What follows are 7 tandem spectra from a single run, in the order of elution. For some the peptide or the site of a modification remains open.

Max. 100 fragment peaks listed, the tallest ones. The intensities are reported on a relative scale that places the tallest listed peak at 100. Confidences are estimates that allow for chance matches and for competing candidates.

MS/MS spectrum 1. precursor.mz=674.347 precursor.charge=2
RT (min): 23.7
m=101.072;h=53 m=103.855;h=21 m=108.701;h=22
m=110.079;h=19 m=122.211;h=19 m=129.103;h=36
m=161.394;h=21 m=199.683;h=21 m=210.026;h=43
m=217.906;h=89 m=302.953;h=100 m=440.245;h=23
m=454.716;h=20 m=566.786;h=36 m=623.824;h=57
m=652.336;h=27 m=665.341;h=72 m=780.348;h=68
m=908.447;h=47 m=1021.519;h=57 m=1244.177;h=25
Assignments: 780.348 is y7 | 908.447 is y8 +K | 1021.519 is y9 +L | 623.824 is y11^2+ +PQ | 440.245 is b4 | 566.786 is y10-NH3^2+ | 665.341 is prec-H2O^2+ | 101.072 is imm(Q)
Call: TPQLKDSSQTSR
Chance of being right: 90%
Not ruled out: nothing close
PTMs: none; Formula: C54H94N18O22; Explained intensity: 47%

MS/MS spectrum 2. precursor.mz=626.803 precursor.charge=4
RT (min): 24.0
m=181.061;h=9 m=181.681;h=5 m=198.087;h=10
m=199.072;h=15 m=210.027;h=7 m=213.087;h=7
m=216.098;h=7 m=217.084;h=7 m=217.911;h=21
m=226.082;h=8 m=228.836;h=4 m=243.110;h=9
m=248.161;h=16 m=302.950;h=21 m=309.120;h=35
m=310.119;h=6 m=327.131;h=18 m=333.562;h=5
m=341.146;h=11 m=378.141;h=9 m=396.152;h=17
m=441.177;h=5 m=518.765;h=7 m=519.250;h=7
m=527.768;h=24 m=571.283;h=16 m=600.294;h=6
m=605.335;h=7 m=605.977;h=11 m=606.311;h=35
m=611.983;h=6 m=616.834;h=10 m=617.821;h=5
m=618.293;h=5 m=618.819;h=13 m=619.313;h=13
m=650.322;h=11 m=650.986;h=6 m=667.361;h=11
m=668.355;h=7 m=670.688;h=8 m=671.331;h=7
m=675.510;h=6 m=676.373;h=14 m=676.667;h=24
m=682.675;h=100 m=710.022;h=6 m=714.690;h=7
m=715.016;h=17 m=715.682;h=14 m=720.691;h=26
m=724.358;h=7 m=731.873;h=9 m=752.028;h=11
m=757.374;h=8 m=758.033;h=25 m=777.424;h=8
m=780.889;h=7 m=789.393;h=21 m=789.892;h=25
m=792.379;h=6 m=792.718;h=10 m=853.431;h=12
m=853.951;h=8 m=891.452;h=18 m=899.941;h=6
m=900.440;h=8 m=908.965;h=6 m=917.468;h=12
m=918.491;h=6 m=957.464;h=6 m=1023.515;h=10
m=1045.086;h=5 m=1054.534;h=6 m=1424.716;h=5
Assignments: 248.161 is y2 +TK | 918.491 is y7 | 616.834 is y10^2+ +NSI | 667.361 is y11^2+ +T | 731.873 is y12^2+ +E | 789.393 is y13^2+ +D | 853.431 is y14^2+ +K | 917.468 is y15^2+ +Q | 611.983 is y15^3+ | 650.322 is y16^3+ +D | 1023.515 is y17^2+ +P | 682.675 is y17^3+ | 720.691 is y18^3+ +N | 792.379 is y20^3+ +SQ | 217.084 is b2 +ES | 780.889 is y13-NH3^2+ | 908.965 is y15-NH3^2+ | 199.072 is b2-H2O | 327.131 is b3-H2O | 441.177 is b4-H2O | 341.146 is PDQ internal | 789.892 is y13^2+ isotope | 792.718 is y20^3+ isotope
Call: ESQNPDQKDETNSIKREQETK
Chance of being right: 99%
Not ruled out: nothing close
PTMs: none; Formula: C100H166N32O43; Explained intensity: 39%

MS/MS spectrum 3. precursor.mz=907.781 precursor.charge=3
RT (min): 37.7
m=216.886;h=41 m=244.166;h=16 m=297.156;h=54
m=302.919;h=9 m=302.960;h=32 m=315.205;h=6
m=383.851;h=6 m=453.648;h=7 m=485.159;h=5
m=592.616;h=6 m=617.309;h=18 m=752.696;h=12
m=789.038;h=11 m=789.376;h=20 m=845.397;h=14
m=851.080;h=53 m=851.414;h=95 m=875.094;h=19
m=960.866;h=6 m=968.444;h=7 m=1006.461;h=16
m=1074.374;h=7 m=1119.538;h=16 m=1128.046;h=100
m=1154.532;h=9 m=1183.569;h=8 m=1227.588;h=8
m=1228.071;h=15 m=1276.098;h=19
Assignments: 244.166 is y2 +PK | 315.205 is y3 +A | 617.309 is y6 +GMN | 1128.046 is y21^2+ | 1227.588 is y23^2+ +AQ | 1276.098 is y24^2+ +P | 851.080 is y24^3+ | 1119.538 is y21-NH3^2+ | 1183.569 is y22-NH3^2+ | 297.156 is PAQ internal | 851.414 is y24^3+ isotope
Call: VAPAQPSEEGPGRKDENKVDGMNAPK
Chance of being right: 60%
Not ruled out: something unlisted [40%]

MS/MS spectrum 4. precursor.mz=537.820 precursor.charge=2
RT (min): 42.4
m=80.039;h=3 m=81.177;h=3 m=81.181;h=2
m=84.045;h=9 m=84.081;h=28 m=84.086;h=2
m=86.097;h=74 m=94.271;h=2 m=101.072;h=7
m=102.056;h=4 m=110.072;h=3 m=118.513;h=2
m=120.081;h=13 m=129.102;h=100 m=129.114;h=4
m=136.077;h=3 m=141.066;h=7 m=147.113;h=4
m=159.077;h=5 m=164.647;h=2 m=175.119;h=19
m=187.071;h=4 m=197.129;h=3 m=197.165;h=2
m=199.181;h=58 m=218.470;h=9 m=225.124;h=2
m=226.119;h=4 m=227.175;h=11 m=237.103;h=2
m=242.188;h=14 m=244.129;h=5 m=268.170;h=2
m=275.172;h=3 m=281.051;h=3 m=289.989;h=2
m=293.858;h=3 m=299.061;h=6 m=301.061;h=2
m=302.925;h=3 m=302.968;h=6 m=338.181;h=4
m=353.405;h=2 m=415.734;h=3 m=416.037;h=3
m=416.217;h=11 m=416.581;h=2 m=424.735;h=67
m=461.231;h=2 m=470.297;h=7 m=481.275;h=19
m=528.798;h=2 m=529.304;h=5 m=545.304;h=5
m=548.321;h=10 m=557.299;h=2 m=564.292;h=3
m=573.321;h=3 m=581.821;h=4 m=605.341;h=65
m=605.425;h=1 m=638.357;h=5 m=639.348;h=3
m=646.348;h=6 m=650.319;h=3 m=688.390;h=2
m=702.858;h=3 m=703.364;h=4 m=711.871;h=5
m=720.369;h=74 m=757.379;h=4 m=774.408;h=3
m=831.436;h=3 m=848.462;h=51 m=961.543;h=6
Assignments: 175.119 is y1 +R | 338.181 is y2 +Y | 548.321 is y4 +PL | 605.341 is y5 +G | 720.369 is y6 +D | 848.462 is y7 +K | 424.735 is y7^2+ | 961.543 is y8 +L | 481.275 is y8^2+ | 227.175 is b2 +LL | 470.297 is b4 +KD | 831.436 is y7-NH3 | 415.734 is y7-H2O^2+ | 416.217 is y7-NH3^2+ | 199.181 is a2 | 529.304 is prec-NH3^2+ | 242.188 is LK internal | 244.129 is KD internal | 84.081 is imm(K-NH3) | 86.097 is imm(L/I) | 129.114 is imm(R) | 136.077 is imm(Y)
Call: LLKDGPLYR
Chance of being right: 99%
Not ruled out: nothing close
PTMs: none; Formula: C50H83N13O13; Explained intensity: 65%

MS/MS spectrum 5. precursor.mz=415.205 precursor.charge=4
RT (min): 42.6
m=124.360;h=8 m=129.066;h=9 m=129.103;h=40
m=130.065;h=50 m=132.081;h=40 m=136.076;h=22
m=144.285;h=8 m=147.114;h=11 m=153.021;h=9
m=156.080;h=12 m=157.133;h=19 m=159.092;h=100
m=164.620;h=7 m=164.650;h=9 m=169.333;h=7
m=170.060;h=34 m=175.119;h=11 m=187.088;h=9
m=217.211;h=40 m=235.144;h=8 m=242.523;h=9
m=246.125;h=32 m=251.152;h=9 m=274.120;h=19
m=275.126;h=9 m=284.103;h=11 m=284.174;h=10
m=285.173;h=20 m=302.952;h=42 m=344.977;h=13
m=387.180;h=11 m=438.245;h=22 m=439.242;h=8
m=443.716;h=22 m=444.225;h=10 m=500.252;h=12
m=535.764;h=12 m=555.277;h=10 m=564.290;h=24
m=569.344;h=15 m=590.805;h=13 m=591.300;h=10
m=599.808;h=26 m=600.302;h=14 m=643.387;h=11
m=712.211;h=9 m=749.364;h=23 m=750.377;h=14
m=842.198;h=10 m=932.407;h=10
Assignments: 147.114 is y1 +K | 284.174 is y2 +H | 438.245 is y4 +PG | 749.364 is y7 +HSS | 443.716 is y8^2+ +H | 500.252 is y9^2+ +L | 564.290 is y11^2+ +GA | 599.808 is y12^2+ +A | 274.120 is b2 +WS | 129.103 is y1-H2O | 555.277 is y11-H2O^2+ | 590.805 is y12-H2O^2+ | 591.300 is y12-NH3^2+ | 246.125 is a2 | 159.092 is imm(W)
Call: WSWAGALHHSSPGHK
Chance of being right: 99%
Not ruled out: nothing close
PTMs: none; Formula: C76H104N24O19; Explained intensity: 41%

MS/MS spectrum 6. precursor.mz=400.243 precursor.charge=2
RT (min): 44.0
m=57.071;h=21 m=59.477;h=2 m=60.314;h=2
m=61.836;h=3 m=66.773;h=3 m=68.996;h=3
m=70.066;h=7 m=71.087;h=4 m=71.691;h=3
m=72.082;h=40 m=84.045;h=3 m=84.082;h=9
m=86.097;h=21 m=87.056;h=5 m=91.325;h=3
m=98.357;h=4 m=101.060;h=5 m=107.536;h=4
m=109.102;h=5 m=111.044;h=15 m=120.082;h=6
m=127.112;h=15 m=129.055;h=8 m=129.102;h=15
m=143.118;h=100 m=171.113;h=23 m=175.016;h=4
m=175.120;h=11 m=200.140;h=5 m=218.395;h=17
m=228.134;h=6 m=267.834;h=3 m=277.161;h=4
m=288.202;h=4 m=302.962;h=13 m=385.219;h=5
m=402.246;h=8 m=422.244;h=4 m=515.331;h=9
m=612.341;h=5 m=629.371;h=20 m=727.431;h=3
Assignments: 175.120 is y1 +R | 288.202 is y2 +L | 402.246 is y3 +N | 515.331 is y4 +L | 629.371 is y5 +N | 171.113 is b2 +AV | 385.219 is y3-NH3 | 612.341 is y5-NH3 | 143.118 is a2 | 200.140 is NL-CO internal | 228.134 is NL internal | 72.082 is imm(V) | 86.097 is imm(L/I) | 87.056 is imm(N)
Call: AVNLNLR
Chance of being right: 98%
Not ruled out: nothing close
PTMs: none; Formula: C34H62N12O10; Explained intensity: 58%

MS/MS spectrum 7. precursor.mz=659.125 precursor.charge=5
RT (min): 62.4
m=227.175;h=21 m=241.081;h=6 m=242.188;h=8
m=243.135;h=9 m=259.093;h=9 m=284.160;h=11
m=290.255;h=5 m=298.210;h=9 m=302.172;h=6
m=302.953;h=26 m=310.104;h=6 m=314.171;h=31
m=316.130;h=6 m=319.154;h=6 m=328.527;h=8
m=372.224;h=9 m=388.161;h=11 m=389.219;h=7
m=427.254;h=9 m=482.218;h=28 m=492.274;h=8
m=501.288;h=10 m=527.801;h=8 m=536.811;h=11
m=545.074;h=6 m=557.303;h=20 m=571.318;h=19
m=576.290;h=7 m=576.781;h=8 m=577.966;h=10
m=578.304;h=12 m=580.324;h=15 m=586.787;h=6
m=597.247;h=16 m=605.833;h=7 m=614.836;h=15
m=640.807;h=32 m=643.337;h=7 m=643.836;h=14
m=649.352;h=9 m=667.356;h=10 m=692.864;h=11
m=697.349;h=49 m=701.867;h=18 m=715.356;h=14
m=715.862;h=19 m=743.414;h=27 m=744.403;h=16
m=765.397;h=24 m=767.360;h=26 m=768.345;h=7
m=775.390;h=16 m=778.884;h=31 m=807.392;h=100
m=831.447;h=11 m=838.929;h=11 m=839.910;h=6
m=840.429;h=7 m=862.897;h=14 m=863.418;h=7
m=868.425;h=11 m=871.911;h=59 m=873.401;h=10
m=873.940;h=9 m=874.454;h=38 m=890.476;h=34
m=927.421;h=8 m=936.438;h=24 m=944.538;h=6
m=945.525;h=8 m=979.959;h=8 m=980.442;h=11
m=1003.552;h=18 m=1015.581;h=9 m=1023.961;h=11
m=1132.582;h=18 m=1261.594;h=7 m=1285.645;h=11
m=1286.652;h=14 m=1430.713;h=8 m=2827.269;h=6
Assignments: 482.218 is y3 +FC(+57.02)R | 597.247 is y4 +D | 767.360 is y6 +GL | 576.290 is y9^2+ +RID | 640.807 is y10^2+ +E | 697.349 is y11^2+ +L | 778.884 is y12^2+ +Y | 807.392 is y13^2+ +G | 871.911 is y14^2+ +E | 936.438 is y15^2+ +E | 979.959 is y16^2+ +S | 501.288 is b9^2+ | 536.811 is b10^2+ +A | 580.324 is b11^2+ +S | 667.356 is b13^2+ +SS | 775.390 is b15^2+ +SE | 839.910 is b16^2+ +E | 868.425 is b17^2+ +G | 862.897 is y14-H2O^2+ | 927.421 is y15-H2O^2+ | 527.801 is b10-H2O^2+ | 571.318 is b11-H2O^2+ | 614.836 is b12-H2O^2+ | 701.867 is b14-H2O^2+ | 241.081 is EE-H2O internal | 242.188 is KI internal | 243.135 is LE internal | 259.093 is EE internal | 284.160 is TLS-H2O internal | 302.172 is TLS internal
Call: RKITLSSQSASSSSEEGYLERIDGLDFC(+57.02)R
Chance of being right: 99%
Not ruled out: nothing close
PTMs: carbamidomethylation on C28; Formula: C137H223N41O51S; Explained intensity: 48%

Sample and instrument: The sample was prepared from Homo sapiens. Experimental condition: strain: HEK293; material: cells; extract: FLAG immunoprecipitation. The enzyme used for digestion was trypsin. Run on Q Exactive HF, fragmented with HCD.